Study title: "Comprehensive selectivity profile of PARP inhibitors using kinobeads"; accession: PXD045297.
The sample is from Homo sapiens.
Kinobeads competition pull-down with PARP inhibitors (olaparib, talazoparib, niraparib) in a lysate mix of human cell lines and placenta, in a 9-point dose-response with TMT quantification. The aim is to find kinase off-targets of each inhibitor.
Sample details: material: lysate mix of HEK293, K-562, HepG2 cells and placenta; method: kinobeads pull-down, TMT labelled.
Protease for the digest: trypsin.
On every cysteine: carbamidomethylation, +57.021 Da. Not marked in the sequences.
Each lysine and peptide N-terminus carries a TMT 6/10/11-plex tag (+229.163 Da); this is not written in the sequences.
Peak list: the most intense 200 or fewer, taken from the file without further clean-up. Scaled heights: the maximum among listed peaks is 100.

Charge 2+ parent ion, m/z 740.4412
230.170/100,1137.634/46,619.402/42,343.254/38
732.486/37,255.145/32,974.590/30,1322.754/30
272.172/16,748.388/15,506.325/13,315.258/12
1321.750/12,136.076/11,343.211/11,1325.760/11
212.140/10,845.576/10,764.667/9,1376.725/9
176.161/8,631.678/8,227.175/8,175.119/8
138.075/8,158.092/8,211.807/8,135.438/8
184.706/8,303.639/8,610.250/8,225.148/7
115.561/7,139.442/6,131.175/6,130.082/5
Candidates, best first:
* IYLILEYAPR, probability 99%
Modifications: only the fixed ones; Monoisotopic mass: 1478.8700 Da; Error: -1.4 ppm; Share of listed intensity explained: 62%; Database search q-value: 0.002; Taxon: Homo sapiens; Observed mass: 1478.868 Da
Annotated peaks: immonium Y at 136.076 | y1-NH3 at 158.092 | y1 at 175.119 | internal LI at 227.175 | cleaved tag at 230.170 | y2-NH3 at 255.145 | y2 at 272.172 | a1 at 315.258 | y3 at 343.211 | b1 at 343.254 | b3 at 619.402 | b4 at 732.486 | b5 at 845.576 | y9 at 1137.634